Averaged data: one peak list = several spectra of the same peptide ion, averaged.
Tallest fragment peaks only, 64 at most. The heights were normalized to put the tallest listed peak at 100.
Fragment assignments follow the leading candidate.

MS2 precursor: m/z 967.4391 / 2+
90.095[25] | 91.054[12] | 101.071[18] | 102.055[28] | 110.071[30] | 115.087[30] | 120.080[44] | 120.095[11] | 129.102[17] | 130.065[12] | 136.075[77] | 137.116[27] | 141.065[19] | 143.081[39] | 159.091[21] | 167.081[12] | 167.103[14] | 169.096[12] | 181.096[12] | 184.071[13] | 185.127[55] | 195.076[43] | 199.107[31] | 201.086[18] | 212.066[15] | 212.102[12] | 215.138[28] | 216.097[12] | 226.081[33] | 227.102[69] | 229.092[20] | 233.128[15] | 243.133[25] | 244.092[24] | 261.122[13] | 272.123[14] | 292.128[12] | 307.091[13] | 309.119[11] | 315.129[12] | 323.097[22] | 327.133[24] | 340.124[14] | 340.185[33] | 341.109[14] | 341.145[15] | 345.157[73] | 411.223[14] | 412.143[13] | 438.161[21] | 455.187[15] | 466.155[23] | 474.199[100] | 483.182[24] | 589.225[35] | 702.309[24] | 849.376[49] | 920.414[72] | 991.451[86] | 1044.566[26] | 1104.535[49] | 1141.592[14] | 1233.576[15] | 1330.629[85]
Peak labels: 143.081 (b2 +AA) | 272.123 (b3 +E) | 483.182 (b5-17) | 115.087 (a2) | 102.055 (E immonium) | 120.080 (F immonium)
Best match: AAENNPE(+57.02)LAAFIDEC(+57.02)R(+57.02) (prob. 20%) / AAENNPELAAFIDE(+57.02)C(+57.02)R(+57.02) (prob. 20%) / AAENNPELAAFID(+57.02)EC(+57.02)R(+57.02) (prob. 20%) / something unlisted (prob. 40%)
Localization is not certain.

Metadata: Sample origin: Escherichia coli. Fragmentation was done with HCD.